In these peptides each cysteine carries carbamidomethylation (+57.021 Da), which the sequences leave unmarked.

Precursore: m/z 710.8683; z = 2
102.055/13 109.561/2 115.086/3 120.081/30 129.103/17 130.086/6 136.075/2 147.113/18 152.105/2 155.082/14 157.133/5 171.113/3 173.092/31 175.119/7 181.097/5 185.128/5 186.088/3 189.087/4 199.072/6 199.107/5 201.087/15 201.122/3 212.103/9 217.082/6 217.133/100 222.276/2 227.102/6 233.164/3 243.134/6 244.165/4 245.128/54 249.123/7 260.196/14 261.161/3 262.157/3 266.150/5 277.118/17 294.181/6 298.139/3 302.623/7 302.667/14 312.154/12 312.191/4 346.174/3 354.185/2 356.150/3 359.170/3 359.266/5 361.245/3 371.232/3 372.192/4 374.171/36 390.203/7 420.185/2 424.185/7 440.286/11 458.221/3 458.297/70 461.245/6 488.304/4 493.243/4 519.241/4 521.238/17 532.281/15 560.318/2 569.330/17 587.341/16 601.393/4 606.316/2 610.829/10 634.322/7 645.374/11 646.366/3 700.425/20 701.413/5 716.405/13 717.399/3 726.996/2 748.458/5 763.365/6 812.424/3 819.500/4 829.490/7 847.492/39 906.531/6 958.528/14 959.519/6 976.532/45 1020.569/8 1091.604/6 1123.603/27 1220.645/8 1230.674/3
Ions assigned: y1 = 147.113, y2 = 260.196, y3 = 361.245, y4 = 458.297, y5 = 587.341, y6 = 700.425, y7 = 847.492, y8 = 976.532, y9 = 1123.603, y10 = 1220.645, y10(2+) = 610.829, b2 = 201.087, b3 = 298.139, y1-18 = 129.103, y1-17 = 130.086, y4-18 = 440.286, y5-18 = 569.330, y7-18 = 829.490, y8-18 = 958.528, y8-17 = 959.519, a2 = 173.092, int PT-28 = 171.113, int PT-18 = 181.097, int PT = 199.107, int PF-28 = 217.133, int EP = 227.102, int FI-28 = 233.164, int IE = 243.134, int PF = 245.128, int FE-28 = 249.123, int FI = 261.161, int FE = 277.118, int PTL-18 = 294.181, int PTL = 312.191, int EFI-18 = 372.192, int EPF = 374.171, int EFI = 390.203, int FEF = 424.185, int EFIE = 519.241, int PFEF = 521.238, int PFEFI = 634.322, int PFEFIE = 763.365, immonium E = 102.055, immonium F = 120.081
Putative peptide: AEPFEFIEPTLK (0.99)
Theoretical neutral mass: 1419.7286 Da
Error: -4.6 ppm
Matched intensity: 75%
Bond coverage: 10 of 11
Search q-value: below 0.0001
Protein: Aspartate--tRNA ligase, cytoplasmic (EmuJ_000777100, A0A068YAA8)
Location: 347-358
Neutral mass: 1419.722 Da

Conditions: Sampled organism(s): Echinococcus multilocularis. Experimental condition: material: metacestode vesicle tissue; method: nanoLC C18, Q Exactive, data-dependent label-free. Digest: trypsin. Tandem mass spectra were obtained by HCD.